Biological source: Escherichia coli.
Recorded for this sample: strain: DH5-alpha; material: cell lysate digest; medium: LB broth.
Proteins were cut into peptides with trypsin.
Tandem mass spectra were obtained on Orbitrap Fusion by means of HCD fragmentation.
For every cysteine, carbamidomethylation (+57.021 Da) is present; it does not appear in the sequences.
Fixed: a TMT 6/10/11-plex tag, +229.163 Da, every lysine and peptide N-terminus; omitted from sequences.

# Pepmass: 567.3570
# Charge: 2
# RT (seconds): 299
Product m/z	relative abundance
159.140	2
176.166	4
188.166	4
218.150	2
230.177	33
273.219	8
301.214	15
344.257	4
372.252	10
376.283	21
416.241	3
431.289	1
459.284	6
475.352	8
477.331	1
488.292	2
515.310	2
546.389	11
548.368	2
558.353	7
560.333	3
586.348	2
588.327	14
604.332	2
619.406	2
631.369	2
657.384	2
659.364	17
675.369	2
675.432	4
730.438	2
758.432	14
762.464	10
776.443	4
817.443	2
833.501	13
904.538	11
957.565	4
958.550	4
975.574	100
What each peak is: y1 = 376.283, y2 = 475.352, y3 = 546.389, y4 = 675.432, y5 = 762.464, y6 = 833.501, b1 = 301.214, b2 = 372.252, b3 = 459.284, b4 = 588.327, b5 = 659.364, b6 = 758.432, a1 = 273.219, a2 = 344.257, a3 = 431.289, a4 = 560.333, a5 = 631.369, a6 = 730.438, precursor-H2O(2+) = 558.353
Possible identities:
1. AASEAVK (confidence 0.99)
Modified residues: only the fixed ones
Molecular formula: C44[13C]8H90N10[15N]2O15
Precursor mass error: +12.1 ppm
From protein: Small ribosomal subunit protein uS2 (rpsB, P0A7V2)
Observed mass: 1132.699 Da
Residues the ladder does not order: none